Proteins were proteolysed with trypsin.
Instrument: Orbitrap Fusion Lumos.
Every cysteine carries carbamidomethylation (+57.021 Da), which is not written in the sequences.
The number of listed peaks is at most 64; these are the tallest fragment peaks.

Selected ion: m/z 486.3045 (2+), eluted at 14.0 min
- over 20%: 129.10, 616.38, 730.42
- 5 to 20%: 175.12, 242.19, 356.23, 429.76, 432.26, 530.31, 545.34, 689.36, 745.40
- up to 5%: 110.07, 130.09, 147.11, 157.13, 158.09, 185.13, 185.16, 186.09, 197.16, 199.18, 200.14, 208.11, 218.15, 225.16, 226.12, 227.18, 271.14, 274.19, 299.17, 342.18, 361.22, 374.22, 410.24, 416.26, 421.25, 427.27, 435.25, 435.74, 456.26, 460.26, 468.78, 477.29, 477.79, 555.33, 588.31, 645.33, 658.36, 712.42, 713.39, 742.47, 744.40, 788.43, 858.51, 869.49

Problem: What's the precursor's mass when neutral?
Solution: Neutral mass = 2 × (m/z − 1.00728) = 970.594 Da.

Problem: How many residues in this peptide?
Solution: The peptide is 9 residues long.

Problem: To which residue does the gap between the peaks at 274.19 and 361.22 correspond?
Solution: With a residue mass of 87.03, serine (S) matches the gap of 87.03.

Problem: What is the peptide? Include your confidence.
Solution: LKNALASVR
ID confidence: secure, 99%
Could also be: none close

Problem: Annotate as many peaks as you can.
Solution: 157.13: internal AL-CO, 158.09: y1-NH3, 175.12: y1, 185.13: internal AL, 186.09: internal NA, 225.16: b2-NH3, 242.19: b2, 274.19: y2, 299.17: internal NAL, 356.23: b3, 361.22: y3, 410.24: b4-NH3, 421.25: y8-NH3++, 427.27: b4, 429.76: y8++, 432.26: y4, 477.79: precursor-NH3++, 545.34: y5, 616.38: y6, 713.39: y7-NH3, 730.42: y7, 858.51: y8

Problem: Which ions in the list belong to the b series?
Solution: b2, b3 and b4.

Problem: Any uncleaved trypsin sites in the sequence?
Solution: Cleavage was missed after K2, for a total of 1.

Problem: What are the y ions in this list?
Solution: y1, y2, y3, y4, y5, y6, y7 and y8.